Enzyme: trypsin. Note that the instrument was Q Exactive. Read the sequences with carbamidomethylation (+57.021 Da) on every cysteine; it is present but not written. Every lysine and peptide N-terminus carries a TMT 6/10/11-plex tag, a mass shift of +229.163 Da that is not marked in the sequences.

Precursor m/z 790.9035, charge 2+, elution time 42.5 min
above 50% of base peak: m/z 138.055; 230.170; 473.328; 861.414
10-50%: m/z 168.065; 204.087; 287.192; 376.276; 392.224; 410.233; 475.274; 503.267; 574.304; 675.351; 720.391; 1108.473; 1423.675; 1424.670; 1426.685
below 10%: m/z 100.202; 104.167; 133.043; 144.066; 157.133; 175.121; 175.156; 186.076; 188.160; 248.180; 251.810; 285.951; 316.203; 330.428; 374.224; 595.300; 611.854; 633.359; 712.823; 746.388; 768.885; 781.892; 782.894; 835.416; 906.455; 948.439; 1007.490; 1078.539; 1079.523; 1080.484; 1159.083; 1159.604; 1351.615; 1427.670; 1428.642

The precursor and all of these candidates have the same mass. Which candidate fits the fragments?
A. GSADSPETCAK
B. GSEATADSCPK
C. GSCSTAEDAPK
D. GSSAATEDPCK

Final answer: B, GSEATADSCPK.

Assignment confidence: high, 99%
Fragment annotation: y1 376.276; y2 473.328; y3 633.359; y4 720.391; y5 835.416; y6 906.455; y8 1078.539; b1 287.192; b2 374.224; b3 503.267; b4 574.304; b5 675.351; b6 746.388; b7 861.414; b8 948.439; b9 1108.473; a3 475.274; a9 1080.484; prec-H2O(2+) 781.892; Imm-C(cam) 133.043; cleaved tag 230.170